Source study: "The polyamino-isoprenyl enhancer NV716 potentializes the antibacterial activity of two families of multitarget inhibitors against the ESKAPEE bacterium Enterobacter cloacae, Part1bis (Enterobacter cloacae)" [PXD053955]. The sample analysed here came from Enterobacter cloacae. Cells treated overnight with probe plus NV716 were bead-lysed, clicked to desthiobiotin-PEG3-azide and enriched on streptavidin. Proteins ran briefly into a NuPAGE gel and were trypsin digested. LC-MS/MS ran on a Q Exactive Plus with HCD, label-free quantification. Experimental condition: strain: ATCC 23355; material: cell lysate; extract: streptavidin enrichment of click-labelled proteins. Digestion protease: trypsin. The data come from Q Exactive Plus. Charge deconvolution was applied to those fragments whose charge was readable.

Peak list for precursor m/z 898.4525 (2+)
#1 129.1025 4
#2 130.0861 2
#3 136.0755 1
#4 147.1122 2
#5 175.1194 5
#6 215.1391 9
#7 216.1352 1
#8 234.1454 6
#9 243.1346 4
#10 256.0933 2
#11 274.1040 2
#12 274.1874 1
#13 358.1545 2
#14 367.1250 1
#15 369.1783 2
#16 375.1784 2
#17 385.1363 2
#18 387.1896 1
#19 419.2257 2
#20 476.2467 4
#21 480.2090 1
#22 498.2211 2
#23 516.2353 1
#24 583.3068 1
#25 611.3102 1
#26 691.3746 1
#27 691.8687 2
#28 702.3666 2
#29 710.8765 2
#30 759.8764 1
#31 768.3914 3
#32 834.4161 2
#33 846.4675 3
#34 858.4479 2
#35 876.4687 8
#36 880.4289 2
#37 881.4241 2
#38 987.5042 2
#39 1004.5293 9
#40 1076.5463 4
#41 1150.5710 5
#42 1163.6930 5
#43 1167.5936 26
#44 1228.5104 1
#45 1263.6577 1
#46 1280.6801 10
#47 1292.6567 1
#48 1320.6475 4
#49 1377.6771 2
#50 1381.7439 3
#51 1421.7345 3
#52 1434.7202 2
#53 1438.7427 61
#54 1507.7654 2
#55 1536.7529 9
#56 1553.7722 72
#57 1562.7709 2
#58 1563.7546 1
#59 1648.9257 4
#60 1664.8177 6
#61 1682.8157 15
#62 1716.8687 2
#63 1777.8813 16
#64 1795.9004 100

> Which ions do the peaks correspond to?
147.1122 y1 +K; 234.1454 y2 +S; 419.2257 y4 +GQ; 476.2467 y5 +G; 876.4687 y8 +RPF; 1004.5293 y9 +Q; 1167.5936 y10 +Y; 1280.6801 y11 +I; 1381.7439 y12 +T; 691.3746 y12(2+); 1438.7427 y13 +G; 1553.7722 y14 +N(+0.98); 1682.8157 y15 +E; 243.1346 b2 +LE; 358.1545 b3 +N(+0.98); 516.2353 b5 +GT; 1076.5463 b9; 1320.6475 b11 +PF; 1377.6771 b12 +G; 1434.7202 b13 +G; 1562.7709 b14 +Q; 129.1025 y1-H2O; 130.0861 y1-NH3; 216.1352 y2-H2O; 702.3666 y7-H2O; 858.4479 y8-H2O; 987.5042 y9-NH3; 1150.5710 y10-NH3; 1263.6577 y11-NH3; 1421.7345 y13-NH3; 710.8765 y13-H2O(2+); 1536.7529 y14-NH3; 768.3914 y14-H2O(2+); 1664.8177 y15-H2O; 498.2211 b5-H2O; 611.3102 b6-H2O; 215.1391 a2; 1292.6567 a11; 1795.9004 parent; 256.0933 internal N(+0.98)GT-H2O; 274.1040 internal N(+0.98)GT; 387.1896 internal N(+0.98)GTI; 136.0755 immonium Y; 691.8687 y12(2+) iso1; 1563.7546 b14 iso1

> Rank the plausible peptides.
LEN(+0.98)GTIYQRPFGGQSK - confident, 99%

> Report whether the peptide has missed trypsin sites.
No site was missed.

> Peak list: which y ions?
y1, y2, y4, y5, y8, y9, y10, y11, y12, y13, y14 and y15.